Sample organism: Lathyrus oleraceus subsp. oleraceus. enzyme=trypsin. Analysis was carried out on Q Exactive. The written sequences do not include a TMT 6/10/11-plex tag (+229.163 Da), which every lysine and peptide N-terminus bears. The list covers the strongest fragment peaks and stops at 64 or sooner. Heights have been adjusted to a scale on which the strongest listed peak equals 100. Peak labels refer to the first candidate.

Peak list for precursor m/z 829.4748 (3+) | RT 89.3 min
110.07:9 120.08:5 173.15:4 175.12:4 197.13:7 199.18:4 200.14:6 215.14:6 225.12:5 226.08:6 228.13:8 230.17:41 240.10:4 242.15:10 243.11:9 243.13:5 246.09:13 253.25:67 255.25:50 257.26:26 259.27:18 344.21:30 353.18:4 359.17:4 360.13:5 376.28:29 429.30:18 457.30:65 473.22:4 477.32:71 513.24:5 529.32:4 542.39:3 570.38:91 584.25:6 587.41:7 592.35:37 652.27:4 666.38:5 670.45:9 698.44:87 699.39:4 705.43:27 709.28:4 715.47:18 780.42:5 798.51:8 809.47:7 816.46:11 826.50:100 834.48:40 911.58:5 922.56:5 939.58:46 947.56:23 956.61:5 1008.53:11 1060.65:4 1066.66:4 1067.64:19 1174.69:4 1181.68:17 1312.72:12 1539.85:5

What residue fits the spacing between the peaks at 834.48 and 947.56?
The observed gap, 113.08, agrees with the residue mass of leucine or isoleucine (L/I), 113.08.

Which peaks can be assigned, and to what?
b(5) at 826.50, b(3) at 570.38, b(4) at 698.44, y(2) at 477.32, b(2) at 457.30, b(6) at 939.58, tag ion at 230.17, y(5) at 834.48, y(3) at 592.35, b(1) at 344.21, y(1) at 376.28, y(4) at 705.43, y(6) at 947.56, b(7) at 1067.64, a(2) at 429.30, b(8) at 1181.68, internal NM at 246.09, b(9) at 1312.72, y(5)-H2O at 816.46, internal LQ at 242.15, internal QN at 243.11, a(4) at 670.45, internal NL at 228.13, b(5)-NH3 at 809.47, internal IE-CO at 215.14, internal NL-CO at 200.14, b(11) at 1539.85, internal NMN at 360.13, b(6)-NH3 at 922.56, a(6) at 911.58, internal IE-H2O at 225.12, internal IE at 243.13, y(8) at 1174.69, internal NMNL at 473.22, internal MNL at 359.17, y(7) at 1060.65, a(3) at 542.39

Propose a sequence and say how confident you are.
NILQQLQNMNLIELDTK
Posterior probability: 99%

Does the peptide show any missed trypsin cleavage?
The peptide contains none.

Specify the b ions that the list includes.
b1, b2, b3, b4, b5, b6, b7, b8, b9 and b11.

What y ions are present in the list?
y1, y2, y3, y4, y5, y6, y7 and y8.